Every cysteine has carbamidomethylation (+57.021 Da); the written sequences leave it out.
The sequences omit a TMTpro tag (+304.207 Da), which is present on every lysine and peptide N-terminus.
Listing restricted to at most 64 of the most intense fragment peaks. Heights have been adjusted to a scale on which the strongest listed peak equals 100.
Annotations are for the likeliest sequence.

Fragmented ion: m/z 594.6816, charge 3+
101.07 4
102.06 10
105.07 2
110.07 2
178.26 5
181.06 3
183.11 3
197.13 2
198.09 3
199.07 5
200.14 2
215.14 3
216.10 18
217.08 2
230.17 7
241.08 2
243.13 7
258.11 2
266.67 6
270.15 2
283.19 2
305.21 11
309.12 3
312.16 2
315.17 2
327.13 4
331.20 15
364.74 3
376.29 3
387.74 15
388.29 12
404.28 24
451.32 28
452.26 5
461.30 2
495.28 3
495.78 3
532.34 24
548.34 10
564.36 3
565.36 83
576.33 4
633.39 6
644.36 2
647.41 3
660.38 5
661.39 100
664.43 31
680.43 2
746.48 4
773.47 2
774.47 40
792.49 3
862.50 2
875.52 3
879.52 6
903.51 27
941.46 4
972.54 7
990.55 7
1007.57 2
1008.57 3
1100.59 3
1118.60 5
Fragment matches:
ion	m/z
y1	451.32
y2	565.36
y2 2+	283.19
y3	664.43
y4	792.49
y5	879.52
y6	1008.57
b1	404.28
b2	532.34
b3	661.39
b4	774.47
b5	903.51
b6	990.55
b7	1118.60
y2-NH3	548.34
y3-NH3	647.41
y5-NH3	862.50
y6-H2O 2+	495.78
b3-NH3	644.36
b6-H2O	972.54
b7-H2O	1100.59
a1	376.29
a3	633.39
a4	746.48
a5	875.52
int SQ-H2O	198.09
int ES-H2O	199.07
int EL-CO	215.14
int SQ	216.10
int ES	217.08
int EL	243.13
int QE	258.11
int SQV	315.17
Imm-Q	101.07
Imm-E	102.06
tag ion	305.21
Suggested sequence: VQELESQVNK
Match confidence: 99%
Formula: C65[13C]14H134N16[15N]4O25; Theoretical neutral mass: 1781.0180 Da; Mass error: +2.8 ppm; Organism: Mus musculus; Order not fixed by the main ion series: none

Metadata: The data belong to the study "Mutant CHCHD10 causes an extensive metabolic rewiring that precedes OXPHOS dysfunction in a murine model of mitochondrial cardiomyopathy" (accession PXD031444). The material is from Mus musculus. Sample conditions: material: heart. The digesting enzyme was trypsin. Spectra were acquired by HCD fragmentation; the instrument was Orbitrap Fusion Lumos.